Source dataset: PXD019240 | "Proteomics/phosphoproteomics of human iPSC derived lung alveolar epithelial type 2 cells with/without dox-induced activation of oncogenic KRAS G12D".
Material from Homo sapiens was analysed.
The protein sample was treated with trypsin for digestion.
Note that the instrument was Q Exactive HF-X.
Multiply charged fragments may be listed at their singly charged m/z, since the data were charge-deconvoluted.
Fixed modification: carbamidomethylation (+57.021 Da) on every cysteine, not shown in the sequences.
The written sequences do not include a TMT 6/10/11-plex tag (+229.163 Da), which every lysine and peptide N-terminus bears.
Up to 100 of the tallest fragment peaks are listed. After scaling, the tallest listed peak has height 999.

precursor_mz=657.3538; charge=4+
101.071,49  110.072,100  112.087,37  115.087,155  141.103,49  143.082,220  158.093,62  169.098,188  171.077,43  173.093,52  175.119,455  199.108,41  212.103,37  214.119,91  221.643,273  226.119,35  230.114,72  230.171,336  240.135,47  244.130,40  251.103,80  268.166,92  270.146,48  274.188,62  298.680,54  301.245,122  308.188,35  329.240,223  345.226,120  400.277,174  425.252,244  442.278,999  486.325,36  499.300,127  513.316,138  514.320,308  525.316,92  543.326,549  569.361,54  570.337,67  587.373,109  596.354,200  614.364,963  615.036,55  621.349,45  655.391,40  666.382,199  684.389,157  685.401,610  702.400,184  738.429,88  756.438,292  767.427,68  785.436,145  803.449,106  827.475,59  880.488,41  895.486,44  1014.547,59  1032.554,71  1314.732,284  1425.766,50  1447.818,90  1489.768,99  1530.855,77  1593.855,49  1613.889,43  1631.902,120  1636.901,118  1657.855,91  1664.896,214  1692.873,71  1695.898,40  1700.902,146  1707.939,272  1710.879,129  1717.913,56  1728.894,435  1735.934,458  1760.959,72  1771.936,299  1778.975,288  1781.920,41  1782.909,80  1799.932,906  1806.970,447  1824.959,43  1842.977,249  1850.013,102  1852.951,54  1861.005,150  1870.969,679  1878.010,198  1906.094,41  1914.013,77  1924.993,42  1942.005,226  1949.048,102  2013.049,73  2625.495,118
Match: VANTSTQTM(ox)GPRPAAAAAAATPAVR 99%
PTMs: oxidation on M9 | Formula: C107[13C]4H189N34[15N]O36S | Protein match: Polyadenylate-binding protein 1 (PABPC1, P11940) | Location: 482-506
Marked peaks: imm. Q 101.071 | imm. R-17 112.087 | AA-28 internal 115.087 | PA-28 internal 141.103 | AA internal 143.082 | y1-17 158.093 | PA internal 169.098 | AT internal 173.093 | y1 175.119 | TP internal 199.108 | TQ-18 internal 212.103 | AAA internal 214.119 | y4(2+) 221.643 | AAT-18 internal 226.119 | TQ internal 230.114 | intact tag 230.171 | PAA internal 240.135 | AAT internal 244.130 | PAV internal 268.166 | ATP internal 270.146 | y2 274.188 | y6-18(2+) 298.680 | a1 301.245 | b1 329.240 | y3 345.226 | b2 400.277 | y4-17 425.252 | y4 442.278 | a3 486.325 | b3 514.320 | y5-18 525.316 | y5 543.326 | y6-18 596.354 | y6 614.364 | b5-18 684.389 | y7 685.401 | b5 702.400 | y8-18 738.429 | y8 756.438 | b6-18 785.436 | b6 803.449 | y9 827.475 | b8-18 1014.547 | b8 1032.554 | b12-64 1425.766 | y16 1447.818 | b12 1489.768 | y17-64 1530.855 | b14-64 1593.855 | y18-64 1631.902 | b14 1657.855 | b15-64 1664.896 | y18 1695.898 | a15 1700.902 | b15-18 1710.879 | b15 1728.894 | b16-64 1735.934 | a16 1771.936 | b16-18 1781.920 | b16-17 1782.909 | b16 1799.932 | b17-64 1806.970 | a17 1842.977 | b17-18 1852.951 | y20-64 1861.005 | b17 1870.969 | b18-64 1878.010 | a18 1914.013 | y20 1924.993 | b18 1942.005 | b19-64 1949.048 | b19 2013.049